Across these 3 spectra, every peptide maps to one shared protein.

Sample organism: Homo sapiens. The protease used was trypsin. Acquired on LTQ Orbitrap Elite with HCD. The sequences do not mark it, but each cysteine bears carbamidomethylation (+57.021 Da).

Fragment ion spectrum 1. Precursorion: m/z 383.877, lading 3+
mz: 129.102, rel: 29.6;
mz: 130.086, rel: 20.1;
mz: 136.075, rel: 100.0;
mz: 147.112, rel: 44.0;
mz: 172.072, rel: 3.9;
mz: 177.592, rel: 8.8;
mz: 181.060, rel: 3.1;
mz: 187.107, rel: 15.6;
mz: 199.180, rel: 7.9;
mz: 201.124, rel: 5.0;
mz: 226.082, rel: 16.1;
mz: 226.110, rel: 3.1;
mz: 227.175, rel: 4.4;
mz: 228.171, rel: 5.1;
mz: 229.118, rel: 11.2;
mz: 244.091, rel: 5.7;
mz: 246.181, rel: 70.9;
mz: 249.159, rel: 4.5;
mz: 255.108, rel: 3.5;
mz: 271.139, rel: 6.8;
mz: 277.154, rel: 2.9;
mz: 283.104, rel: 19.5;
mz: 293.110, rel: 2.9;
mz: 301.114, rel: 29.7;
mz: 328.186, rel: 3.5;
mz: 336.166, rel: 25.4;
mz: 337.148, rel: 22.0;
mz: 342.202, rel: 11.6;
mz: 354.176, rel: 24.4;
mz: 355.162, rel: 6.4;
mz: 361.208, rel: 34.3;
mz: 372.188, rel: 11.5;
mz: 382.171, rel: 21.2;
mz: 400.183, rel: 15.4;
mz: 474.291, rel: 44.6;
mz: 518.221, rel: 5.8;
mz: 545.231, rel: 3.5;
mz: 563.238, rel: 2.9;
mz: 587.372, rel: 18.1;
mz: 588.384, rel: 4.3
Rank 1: ENGVYLIDVK, near certain
Fragment matches:
y1-H2O 129.102
y1-NH3 130.086
immonium Y 136.075
y1 147.112
NG internal 172.072
LI-CO internal 199.180
ID-CO internal 201.124
b2-H2O 226.082
LI internal 227.175
y2-H2O 228.171
ID internal 229.118
b2 244.091
y2 246.181
YL-CO internal 249.159
NGV internal 271.139
YL internal 277.154
b3-H2O 283.104
b3 301.114
IDV internal 328.186
LID internal 342.202
y3 361.208
a4 372.188
b4-H2O 382.171
b4 400.183
y4 474.291
b5-H2O 545.231
b5 563.238
y5 587.372

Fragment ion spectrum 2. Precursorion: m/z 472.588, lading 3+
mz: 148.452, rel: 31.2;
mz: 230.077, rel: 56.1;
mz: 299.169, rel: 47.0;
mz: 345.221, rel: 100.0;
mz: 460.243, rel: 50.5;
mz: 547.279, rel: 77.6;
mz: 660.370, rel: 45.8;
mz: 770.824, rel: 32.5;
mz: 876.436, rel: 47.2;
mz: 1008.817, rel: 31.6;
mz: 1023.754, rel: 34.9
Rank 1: IANLQTDLSDGLR, near certain
Fragment matches:
b3 299.169
y3 345.221
y4 460.243
y5 547.279
y6 660.370
y8 876.436

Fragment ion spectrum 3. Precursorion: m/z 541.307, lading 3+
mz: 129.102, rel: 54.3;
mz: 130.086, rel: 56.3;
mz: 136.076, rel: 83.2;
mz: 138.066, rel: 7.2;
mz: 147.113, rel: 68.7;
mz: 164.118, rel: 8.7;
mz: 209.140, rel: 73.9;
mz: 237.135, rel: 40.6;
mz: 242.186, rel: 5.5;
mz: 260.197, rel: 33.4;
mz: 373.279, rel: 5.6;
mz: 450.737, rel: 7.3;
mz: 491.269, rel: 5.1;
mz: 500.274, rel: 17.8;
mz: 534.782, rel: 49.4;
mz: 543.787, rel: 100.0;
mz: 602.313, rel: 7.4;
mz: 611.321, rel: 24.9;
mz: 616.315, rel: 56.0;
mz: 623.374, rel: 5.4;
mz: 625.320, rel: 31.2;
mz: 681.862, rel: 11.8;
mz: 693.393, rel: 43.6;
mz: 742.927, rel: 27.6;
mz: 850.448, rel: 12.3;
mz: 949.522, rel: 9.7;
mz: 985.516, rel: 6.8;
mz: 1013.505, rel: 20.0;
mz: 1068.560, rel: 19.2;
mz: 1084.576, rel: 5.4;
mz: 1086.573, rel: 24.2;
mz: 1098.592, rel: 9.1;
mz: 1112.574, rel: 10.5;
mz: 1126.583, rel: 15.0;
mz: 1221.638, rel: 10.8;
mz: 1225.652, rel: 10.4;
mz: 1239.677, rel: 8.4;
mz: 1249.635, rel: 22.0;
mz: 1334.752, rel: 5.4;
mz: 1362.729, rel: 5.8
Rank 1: HVGSRLYSVSYLLK, near certain
Fragment matches:
y1-H2O 129.102
y1-NH3 130.086
immonium Y 136.076
y1 147.113
a2 209.140
b2 237.135
y2-H2O 242.186
y2 260.197
y3 373.279
b8++ 450.737
b9-H2O++ 491.269
b9++ 500.274
b10-H2O++ 534.782
b10++ 543.787
b11-H2O++ 616.315
y5 623.374
b11++ 625.320
b12++ 681.862
y12++ 693.393
y13++ 742.927
b10-H2O 1068.560
b10 1086.573
a11 1221.638
b11 1249.635
b12 1362.729

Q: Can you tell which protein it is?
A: Filamin-A (FLNA, P21333).